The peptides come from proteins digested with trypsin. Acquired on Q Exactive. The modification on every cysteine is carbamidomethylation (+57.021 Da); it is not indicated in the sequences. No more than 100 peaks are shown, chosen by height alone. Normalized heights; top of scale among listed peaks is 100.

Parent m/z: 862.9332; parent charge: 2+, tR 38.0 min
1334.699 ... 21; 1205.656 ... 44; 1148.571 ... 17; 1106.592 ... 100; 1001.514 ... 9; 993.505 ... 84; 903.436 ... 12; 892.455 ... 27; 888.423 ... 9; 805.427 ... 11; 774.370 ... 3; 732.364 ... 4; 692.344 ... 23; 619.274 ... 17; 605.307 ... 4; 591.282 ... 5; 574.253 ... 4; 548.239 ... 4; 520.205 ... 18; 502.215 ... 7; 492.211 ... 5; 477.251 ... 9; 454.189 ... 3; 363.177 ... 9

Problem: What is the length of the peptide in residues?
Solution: Peptide length = 16 residues.

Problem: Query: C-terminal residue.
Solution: Lysine, written K.

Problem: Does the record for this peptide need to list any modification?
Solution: None.

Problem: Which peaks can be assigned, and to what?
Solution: y4 477.251; y5 605.307; y6 692.344; y7 805.427; y8 892.455; y9 993.505; y10 1106.592; y11 1205.656; y12 1334.699; b5 520.205; b6 619.274; b7 732.364; a5 492.211; a6 591.282

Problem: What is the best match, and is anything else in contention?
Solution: AGDFEVITSLSQCGIK, confident, 99%

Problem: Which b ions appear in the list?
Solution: b5, b6 and b7.